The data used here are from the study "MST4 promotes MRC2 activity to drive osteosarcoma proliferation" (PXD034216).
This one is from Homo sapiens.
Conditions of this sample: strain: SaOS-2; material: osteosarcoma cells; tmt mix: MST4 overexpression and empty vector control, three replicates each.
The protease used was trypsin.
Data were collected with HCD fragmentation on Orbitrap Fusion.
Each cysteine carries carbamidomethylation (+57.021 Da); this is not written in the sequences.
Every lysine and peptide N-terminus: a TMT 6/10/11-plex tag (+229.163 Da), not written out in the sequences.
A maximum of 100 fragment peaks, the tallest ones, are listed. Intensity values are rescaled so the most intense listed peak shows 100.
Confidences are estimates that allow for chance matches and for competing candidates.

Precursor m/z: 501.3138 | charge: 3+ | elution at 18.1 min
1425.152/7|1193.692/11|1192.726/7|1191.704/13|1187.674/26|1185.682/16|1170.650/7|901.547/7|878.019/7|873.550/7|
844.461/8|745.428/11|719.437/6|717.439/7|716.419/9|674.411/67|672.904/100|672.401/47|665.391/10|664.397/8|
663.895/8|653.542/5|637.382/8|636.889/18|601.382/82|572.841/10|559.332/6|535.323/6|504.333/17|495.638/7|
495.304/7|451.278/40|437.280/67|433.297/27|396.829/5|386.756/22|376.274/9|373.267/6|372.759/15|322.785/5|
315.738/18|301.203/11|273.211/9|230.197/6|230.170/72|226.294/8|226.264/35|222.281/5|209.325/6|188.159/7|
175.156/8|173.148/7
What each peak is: 376.274: y1 +K, 433.297: y2 +G, 504.333: y3 +A, 601.382: y4 +P, 844.461: y6 +NE, 301.203: b1 +A, 386.756: b3 2+ +KN, 901.547: b4 +E, 451.278: b4 2+, 535.323: b6 2+ +PA, 273.211: a1, 873.550: a4, 495.304: prec-H2O 3+, 495.638: prec-NH3 3+, 230.170: whole tag
Best match: AKNEPAGK [confident, 99%]
Calculated monoisotopic mass: 1500.9233 Da; Mass error: -2.5 ppm; Bond coverage: 7 of 7; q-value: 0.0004; Neutral mass: 1500.920 Da; Order not fixed by the main ion series: none